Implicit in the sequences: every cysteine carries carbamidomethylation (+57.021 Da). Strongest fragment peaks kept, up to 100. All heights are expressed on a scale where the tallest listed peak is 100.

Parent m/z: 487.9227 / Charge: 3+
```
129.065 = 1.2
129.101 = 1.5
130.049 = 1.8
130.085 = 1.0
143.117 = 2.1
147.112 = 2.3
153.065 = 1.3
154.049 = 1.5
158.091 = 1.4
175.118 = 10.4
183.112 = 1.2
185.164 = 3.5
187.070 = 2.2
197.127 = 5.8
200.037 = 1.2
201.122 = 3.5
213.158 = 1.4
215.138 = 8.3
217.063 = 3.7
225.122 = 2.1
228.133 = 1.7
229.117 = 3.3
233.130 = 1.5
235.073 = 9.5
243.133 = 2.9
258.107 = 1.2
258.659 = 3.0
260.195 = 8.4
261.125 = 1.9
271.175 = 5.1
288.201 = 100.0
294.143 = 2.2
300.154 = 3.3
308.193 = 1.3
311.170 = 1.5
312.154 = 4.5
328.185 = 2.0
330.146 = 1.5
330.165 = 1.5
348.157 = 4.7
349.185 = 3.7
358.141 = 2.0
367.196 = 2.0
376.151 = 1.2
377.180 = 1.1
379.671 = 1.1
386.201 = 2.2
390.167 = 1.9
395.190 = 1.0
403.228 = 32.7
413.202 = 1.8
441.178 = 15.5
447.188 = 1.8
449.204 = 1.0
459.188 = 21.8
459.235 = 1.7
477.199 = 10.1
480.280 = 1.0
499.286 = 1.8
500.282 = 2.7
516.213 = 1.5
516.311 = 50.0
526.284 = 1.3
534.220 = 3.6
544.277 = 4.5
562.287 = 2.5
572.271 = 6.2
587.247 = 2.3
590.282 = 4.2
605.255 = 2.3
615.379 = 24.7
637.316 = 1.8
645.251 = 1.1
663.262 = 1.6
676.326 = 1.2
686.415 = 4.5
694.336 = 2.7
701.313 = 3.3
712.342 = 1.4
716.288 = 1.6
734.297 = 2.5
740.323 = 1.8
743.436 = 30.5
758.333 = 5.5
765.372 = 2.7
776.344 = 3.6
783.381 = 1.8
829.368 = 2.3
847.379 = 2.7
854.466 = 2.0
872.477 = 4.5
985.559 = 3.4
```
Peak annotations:
- y1, 175.118
- y2, 288.201
- y3, 403.228
- y4, 516.311
- y4^2+, 258.659
- y5, 615.379
- y5^2+, 308.193
- b2, 225.122
- b4, 459.188
- b7, 734.297
- b8, 847.379
- y1-NH3, 158.091
- y2-NH3, 271.175
- y3-NH3, 386.201
- y4-NH3, 499.286
- y9-H2O, 985.559
- b4-CH4SO, 395.190
- b4-H2O, 441.178
- b7-H2O, 716.288
- b8-CH4SO, 783.381
- b8-H2O, 829.368
- a2, 197.127
- int(SL-H2O), 183.112
- int(LV-CO), 185.164
- int(SL), 201.122
- int(LV), 213.158
- int(M(ox)S-H2O), 217.063
- int(LD), 229.117
- int(LM(ox)-CO), 233.130
- int(M(ox)S), 235.073
- int(LM(ox)), 261.125
- int(VLD), 328.185
- int(LM(ox)S-H2O), 330.146
- int(LM(ox)S), 348.157
- int(LM(ox)ST), 449.204
Call: (pyro)-QLM(ox)STSSLVLDLR - 90%; alternatively (pyro)-QLSM(ox)TSSLVLDLR - 5%
Two adjacent residues could be the other way round.
Precursor error: -5.6 ppm
Explained intensity: 65%
Species: Mus musculus
Order not fixed by the main ion series: Q1-L2, M3-S4, T5-S7

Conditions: The sample was obtained from Mus musculus. Cleaved with trypsin. For these measurements the instrument was Orbitrap Fusion Lumos and fragmentation was done by HCD.